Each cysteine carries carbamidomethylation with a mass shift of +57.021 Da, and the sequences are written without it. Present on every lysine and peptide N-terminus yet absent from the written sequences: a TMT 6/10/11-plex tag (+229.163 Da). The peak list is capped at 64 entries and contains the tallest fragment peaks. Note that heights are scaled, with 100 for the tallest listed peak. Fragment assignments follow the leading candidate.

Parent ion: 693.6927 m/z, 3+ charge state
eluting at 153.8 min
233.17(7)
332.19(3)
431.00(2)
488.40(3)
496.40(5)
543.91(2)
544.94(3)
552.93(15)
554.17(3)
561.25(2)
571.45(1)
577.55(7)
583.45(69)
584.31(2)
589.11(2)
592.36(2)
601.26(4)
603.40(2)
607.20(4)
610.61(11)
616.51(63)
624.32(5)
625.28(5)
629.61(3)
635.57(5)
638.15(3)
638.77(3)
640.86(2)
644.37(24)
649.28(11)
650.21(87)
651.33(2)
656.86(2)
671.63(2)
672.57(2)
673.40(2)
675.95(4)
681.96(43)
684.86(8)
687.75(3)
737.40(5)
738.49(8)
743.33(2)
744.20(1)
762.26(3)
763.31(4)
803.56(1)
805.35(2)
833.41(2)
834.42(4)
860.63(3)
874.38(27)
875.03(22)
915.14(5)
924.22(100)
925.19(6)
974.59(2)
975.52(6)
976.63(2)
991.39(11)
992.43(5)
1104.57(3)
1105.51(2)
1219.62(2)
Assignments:
m/z 233.17: y2
m/z 332.19: y3
m/z 488.40: y7^2
m/z 496.40: b7^2
m/z 543.91: b8-H2O^2
m/z 544.94: y8^2
m/z 552.93: b8^2
m/z 610.61: b9^2
m/z 638.15: y10^2
m/z 638.77: b10^2
m/z 805.35: b5
m/z 860.63: y6
m/z 874.38: b12^2
m/z 924.22: b13^2
m/z 975.52: y7
m/z 976.63: y7 13C
m/z 991.39: b7
m/z 992.43: b7 13C
m/z 1104.57: b8
m/z 1105.51: b8 13C
Leading candidate: EAMEDGEIDGNKVTL (prob. 99%)
Mods: only the fixed ones
Calculated monoisotopic mass: 2078.0607 Da
Backbone bonds with an ion: 7 of 14
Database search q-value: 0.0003

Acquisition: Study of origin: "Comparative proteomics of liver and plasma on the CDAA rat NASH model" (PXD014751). Sampled organism(s): Rattus norvegicus. Conditions of this sample: strain: Han Wistar (RjHan:WI); time: 12 weeks on diet; diet: CDAA and CSAA animals mixed in one TMT plex. The proteins were cleaved with trypsin. Spectra were acquired by CID fragmentation; the instrument was Orbitrap Fusion Lumos. Fragment masses are of low resolution, good to about 0.5 m/z.